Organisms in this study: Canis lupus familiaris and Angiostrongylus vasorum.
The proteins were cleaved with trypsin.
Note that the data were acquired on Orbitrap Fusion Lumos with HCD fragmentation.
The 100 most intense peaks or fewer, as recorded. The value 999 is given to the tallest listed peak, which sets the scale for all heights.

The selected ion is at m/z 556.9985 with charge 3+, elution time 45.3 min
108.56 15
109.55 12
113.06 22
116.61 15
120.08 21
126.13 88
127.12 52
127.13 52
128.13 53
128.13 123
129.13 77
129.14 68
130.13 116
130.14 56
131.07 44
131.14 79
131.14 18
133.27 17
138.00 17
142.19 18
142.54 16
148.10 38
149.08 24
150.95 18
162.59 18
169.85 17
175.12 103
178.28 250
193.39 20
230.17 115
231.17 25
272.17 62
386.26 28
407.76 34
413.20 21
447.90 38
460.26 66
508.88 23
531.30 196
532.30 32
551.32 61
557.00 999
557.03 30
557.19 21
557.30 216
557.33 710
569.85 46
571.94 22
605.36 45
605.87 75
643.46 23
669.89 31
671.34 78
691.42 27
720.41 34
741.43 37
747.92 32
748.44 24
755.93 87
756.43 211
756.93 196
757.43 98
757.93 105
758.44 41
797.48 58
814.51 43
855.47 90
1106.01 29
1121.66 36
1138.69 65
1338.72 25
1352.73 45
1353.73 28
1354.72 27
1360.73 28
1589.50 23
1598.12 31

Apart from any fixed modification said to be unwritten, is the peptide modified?
Yes, as follows: a TMT 6/10/11-plex tag on the N-terminus and a TMT 6/10/11-plex tag on K8.

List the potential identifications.
(tmt)-TEAPLNPK(tmt)ANR, probability 99%

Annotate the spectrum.
126.13 -> reporter, 127.12 -> reporter, 127.13 -> reporter, 128.13 -> reporter, 128.13 -> reporter, 129.13 -> reporter, 129.14 -> reporter, 130.13 -> reporter, 130.14 -> reporter, 131.14 -> reporter, 131.14 -> reporter, 175.12 -> y(1), 230.17 -> tag ion, 231.17 -> tag ion M+1, 407.76 -> y(5) 2+, 460.26 -> b(2), 531.30 -> b(3), 532.30 -> b(3) M+1, 551.32 -> p-NH3 3+, 557.00 -> p 3+, 569.85 -> y(8) 2+, 605.36 -> y(9) 2+, 669.89 -> y(10) 2+, 741.43 -> b(5), 797.48 -> y(5)-NH3, 814.51 -> y(5), 855.47 -> b(6), 1121.66 -> y(8)-NH3, 1138.69 -> y(8)

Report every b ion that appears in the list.
b2, b3, b5 and b6.

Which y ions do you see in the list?
y1, y5, y8, y9 and y10.

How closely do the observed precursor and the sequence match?
The deviation from the calculated m/z of 556.9981 is +0.7 ppm.